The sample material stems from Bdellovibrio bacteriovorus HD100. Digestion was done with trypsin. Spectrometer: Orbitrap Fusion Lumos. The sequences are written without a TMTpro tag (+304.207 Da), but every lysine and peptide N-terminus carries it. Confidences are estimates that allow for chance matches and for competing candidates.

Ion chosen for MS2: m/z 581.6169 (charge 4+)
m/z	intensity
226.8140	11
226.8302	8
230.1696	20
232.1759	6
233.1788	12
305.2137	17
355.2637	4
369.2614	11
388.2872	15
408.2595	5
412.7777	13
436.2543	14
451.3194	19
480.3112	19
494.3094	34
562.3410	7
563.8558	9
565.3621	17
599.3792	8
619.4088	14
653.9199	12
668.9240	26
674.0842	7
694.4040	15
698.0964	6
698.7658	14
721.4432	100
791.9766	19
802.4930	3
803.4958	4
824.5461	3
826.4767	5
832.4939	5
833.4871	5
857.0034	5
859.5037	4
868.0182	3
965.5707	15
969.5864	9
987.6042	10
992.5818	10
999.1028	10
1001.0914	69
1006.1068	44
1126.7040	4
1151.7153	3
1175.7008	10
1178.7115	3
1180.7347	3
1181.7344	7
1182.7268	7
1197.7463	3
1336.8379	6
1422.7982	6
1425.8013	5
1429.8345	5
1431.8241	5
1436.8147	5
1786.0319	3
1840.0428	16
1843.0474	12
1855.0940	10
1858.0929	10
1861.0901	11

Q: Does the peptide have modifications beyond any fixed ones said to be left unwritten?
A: No, there is none to report.

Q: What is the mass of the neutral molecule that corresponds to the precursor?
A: Take the m/z, subtract 1.00728, multiply what remains by 4, and you get 2322.438 Da.

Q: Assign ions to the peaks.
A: 451.3194 -> y(1) | 565.3621 -> y(2) | 694.4040 -> y(3) | 1126.7040 -> y(4) | 563.8558 -> y(4)++ | 1336.8379 -> y(6) | 668.9240 -> y(6)++ | 369.2614 -> b(1)++ | 824.5461 -> b(2) | 412.7777 -> b(2)++ | 987.6042 -> b(3) | 494.3094 -> b(3)++ | 1197.7463 -> b(5) | 599.3792 -> b(5)++ | 305.2137 -> intact tag

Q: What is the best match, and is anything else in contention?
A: KSYPIKENK
Confidence: 0.99
Close rivals: none

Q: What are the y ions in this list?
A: y1, y2, y3, y4 and y6.